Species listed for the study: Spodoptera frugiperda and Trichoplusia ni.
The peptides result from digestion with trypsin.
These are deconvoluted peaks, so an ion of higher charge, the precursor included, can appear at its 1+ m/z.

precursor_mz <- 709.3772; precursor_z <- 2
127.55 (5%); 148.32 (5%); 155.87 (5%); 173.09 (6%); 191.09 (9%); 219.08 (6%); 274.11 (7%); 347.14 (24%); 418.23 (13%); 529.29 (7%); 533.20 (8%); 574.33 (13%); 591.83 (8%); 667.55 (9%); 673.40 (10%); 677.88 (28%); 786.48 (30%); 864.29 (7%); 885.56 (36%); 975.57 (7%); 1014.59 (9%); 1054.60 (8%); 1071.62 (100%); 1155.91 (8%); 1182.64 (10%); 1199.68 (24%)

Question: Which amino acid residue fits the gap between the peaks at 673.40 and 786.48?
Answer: The separation is 113.08, consistent with leucine or isoleucine (L/I) at residue mass 113.08.

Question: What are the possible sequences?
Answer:
* M[+15.9949]AQGEVIVRPSSK [very high]

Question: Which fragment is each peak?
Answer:
- a2, 191.09
- b2, 219.08
- b3, 347.14
- y4, 418.23
- b5, 533.20
- y5, 574.33
- y11-17^2+, 591.83
- y6, 673.40
- y7, 786.48
- y8, 885.56
- y9, 1014.59
- y10-17, 1054.60
- y10, 1071.62
- y11-17, 1182.64
- y11, 1199.68

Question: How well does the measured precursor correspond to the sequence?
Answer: We calculate m/z 709.3770, so the error is +0.2 ppm.